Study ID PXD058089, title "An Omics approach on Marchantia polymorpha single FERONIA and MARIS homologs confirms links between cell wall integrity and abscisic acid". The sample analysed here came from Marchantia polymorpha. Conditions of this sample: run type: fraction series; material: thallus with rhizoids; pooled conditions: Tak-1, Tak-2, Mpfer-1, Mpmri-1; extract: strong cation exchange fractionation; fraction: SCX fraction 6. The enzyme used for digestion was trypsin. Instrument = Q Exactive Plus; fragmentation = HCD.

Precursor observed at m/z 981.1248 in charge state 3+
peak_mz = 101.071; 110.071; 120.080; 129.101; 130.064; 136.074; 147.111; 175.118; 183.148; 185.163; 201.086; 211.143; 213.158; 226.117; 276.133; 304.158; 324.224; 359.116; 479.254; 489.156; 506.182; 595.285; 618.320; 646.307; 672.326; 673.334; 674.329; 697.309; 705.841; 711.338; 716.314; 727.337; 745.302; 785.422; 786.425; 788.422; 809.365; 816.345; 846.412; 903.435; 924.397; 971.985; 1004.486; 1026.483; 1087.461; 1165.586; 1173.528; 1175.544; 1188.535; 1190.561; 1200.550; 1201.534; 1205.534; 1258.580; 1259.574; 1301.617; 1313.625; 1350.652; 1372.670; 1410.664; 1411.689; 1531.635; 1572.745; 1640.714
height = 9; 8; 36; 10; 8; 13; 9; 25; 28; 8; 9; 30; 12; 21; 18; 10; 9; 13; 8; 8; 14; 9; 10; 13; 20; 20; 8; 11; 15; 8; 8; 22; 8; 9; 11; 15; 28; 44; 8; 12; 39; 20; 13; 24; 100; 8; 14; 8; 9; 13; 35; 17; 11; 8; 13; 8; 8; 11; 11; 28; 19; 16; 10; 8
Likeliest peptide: YDIHSEAPLFQDDPLLYDYNVEER, 0.99
Modifications: none; Formula: C133H189N31O45; Calculated mass: 2940.3454 Da; Share of listed intensity explained: 61%; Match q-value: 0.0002; Order not shown by the fragments: Y1-E6, P8-L9, V21-E22
Fragment assignments:
175.12 y(1)
304.16 y(2)
646.31 y(5)
809.37 y(6)
924.40 y(7)
1087.46 y(8)
1200.55 y(9)
1313.63 y(10)
1410.66 y(11)
705.84 y(11)++
1640.71 y(13)
745.30 b(6)
816.35 b(7)
1026.48 b(9)
1173.53 b(10)
1301.62 b(11)
1531.64 b(13)
1205.53 b(20)++
183.15 int. PL-CO
201.09 int. EA
211.14 int. PL
276.13 int. FQ
324.22 int. PLL
359.12 int. QDD
506.18 int. FQDD
716.31 int. PLFQDD
101.07 Q immonium
110.07 H immonium
120.08 F immonium
136.07 Y immonium